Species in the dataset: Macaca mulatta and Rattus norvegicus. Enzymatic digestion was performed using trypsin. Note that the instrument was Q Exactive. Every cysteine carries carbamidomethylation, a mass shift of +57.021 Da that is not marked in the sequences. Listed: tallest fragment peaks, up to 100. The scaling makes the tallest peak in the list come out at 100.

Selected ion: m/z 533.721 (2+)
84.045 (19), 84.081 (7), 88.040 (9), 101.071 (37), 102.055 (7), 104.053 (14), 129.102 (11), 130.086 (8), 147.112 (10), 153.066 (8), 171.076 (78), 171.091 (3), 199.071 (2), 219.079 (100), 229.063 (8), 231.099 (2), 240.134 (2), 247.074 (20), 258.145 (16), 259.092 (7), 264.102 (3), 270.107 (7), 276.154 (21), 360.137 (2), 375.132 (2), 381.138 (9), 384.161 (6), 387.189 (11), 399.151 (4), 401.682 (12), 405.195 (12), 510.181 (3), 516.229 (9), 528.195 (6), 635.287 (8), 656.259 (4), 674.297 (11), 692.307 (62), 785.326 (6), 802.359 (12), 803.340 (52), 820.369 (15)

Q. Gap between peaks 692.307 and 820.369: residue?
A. Spacing 128.062 -> glutamine (Q), residue mass 128.059.

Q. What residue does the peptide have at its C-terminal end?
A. Lysine, K.

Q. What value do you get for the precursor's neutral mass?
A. In daltons, 1065.427, from (m/z − 1.00728) × 2.

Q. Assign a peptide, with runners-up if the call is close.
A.
#1 DMQGTEEEK (confident, 99%)

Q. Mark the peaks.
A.
y1: 147.11
y2: 276.15
y3: 405.20
y5: 635.29
y6: 692.31
y7: 820.37
b2: 247.07
b3: 375.13
y1-H2O: 129.10
y1-NH3: 130.09
y2-H2O: 258.15
y3-H2O: 387.19
y4-H2O: 516.23
y6-H2O: 674.30
y7-H2O: 802.36
y7-NH3: 803.34
y7-H2O^2: 401.68
b2-H2O: 229.06
a1: 88.04
a2: 219.08
internal TE: 231.10
internal EE: 259.09
internal TEE: 360.14
Imm-E-H2O: 84.05
Imm-K-NH3: 84.08
Imm-Q: 101.07
Imm-E: 102.06
Imm-M: 104.05

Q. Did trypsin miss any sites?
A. The peptide contains none.

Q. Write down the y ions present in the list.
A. y1, y2, y3, y5, y6 and y7.